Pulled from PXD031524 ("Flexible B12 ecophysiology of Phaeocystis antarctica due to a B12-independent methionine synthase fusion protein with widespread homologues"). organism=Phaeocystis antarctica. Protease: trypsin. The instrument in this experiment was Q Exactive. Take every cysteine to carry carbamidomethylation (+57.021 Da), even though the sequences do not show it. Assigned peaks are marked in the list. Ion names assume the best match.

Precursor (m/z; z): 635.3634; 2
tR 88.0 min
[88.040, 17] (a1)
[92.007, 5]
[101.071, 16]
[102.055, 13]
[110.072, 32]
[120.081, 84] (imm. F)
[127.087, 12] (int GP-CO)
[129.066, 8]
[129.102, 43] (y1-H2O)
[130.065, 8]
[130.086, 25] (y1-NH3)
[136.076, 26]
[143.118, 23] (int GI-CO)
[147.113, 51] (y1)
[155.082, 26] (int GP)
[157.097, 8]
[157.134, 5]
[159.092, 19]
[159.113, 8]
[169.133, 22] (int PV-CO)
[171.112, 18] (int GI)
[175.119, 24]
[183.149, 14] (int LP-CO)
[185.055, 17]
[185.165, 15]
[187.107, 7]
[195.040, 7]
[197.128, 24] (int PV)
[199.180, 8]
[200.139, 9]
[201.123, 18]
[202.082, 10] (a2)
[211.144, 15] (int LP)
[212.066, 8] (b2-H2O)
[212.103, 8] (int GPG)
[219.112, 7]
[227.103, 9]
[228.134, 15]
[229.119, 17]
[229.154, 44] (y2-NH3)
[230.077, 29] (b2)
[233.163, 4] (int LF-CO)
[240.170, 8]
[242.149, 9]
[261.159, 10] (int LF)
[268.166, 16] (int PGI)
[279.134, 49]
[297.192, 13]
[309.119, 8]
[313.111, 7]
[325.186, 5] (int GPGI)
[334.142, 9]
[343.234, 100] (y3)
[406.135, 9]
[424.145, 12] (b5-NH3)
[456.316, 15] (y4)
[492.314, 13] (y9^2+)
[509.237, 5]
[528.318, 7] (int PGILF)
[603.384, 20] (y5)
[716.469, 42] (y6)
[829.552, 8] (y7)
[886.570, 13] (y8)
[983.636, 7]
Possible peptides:
#1 DNGPGILFLPVK [almost certain, 99%]
Chemical formula: C60H96N14O16
Calculated mass: 1268.7129 Da
Share of listed intensity explained: 63%
Bond coverage: 9 of 11
Protein match: Transketolase-like pyrimidine-binding domain-containing protein (PANT1444_LOCUS12435, A0A6T7SKE6)
Protein's organism: Phaeocystis antarctica
Measured neutral mass: 1268.712 Da